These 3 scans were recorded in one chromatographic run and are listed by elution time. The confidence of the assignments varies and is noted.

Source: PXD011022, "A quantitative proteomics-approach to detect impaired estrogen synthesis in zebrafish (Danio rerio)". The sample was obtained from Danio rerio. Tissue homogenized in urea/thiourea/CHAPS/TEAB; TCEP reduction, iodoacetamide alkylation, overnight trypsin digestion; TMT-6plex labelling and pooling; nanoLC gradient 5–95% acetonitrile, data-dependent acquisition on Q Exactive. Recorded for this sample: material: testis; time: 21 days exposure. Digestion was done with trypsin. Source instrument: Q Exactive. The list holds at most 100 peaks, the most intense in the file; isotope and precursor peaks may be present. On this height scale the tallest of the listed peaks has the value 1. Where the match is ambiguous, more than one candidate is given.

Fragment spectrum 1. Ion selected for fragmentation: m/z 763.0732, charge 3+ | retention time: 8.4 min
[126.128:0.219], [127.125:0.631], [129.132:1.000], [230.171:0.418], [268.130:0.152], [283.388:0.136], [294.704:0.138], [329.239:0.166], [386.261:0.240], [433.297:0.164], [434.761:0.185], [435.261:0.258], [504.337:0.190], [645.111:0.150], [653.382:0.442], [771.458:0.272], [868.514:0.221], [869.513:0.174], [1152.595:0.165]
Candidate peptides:
#1 [TMT6plex]-VGPP[Oxidation]GPSGNSGPP[Oxidation]GPP[Oxidation]GPAGK[TMT6plex] (0.30)
#2 none of these (0.70)
Peak labels:
m/z 126.128: reporter
m/z 127.125: reporter
m/z 129.132: reporter
m/z 230.171: intact tag
m/z 268.130: internal-GPP[Oxidation]
m/z 329.239: b1
m/z 386.261: b2
m/z 433.297: y2
m/z 434.761: y7^2
m/z 504.337: y3
m/z 653.382: b5
m/z 771.458: y6
m/z 868.514: y7
m/z 869.513: y7 M+1
m/z 1152.595: b11

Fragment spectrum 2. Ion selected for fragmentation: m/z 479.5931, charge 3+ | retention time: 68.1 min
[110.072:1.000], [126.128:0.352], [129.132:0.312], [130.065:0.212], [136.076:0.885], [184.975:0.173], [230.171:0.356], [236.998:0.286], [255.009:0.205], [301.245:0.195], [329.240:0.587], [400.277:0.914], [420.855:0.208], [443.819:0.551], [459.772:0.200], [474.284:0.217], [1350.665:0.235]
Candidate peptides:
#1 [TMT6plex]-VAHYFDWIR with an M+1 precursor (0.40)
#2 none of these (0.60)
Peak labels:
m/z 110.072: immonium H
m/z 126.128: reporter
m/z 129.132: reporter
m/z 136.076: immonium Y
m/z 230.171: intact tag
m/z 301.245: a1
m/z 329.240: b1
m/z 400.277: b2
m/z 474.284: y3

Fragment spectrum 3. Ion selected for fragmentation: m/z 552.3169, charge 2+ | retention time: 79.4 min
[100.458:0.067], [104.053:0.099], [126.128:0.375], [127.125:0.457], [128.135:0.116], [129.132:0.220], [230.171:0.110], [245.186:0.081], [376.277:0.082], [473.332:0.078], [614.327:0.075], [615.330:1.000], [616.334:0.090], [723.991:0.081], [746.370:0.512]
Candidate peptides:
#1 [TMT6plex]-QAADMILL (0.70)
#2 none of these (0.30)
Peak labels:
m/z 104.053: immonium M
m/z 126.128: reporter
m/z 127.125: reporter
m/z 128.135: reporter
m/z 129.132: reporter
m/z 230.171: intact tag
m/z 245.186: y2
m/z 615.330: b4
m/z 616.334: b4 M+1
m/z 746.370: b5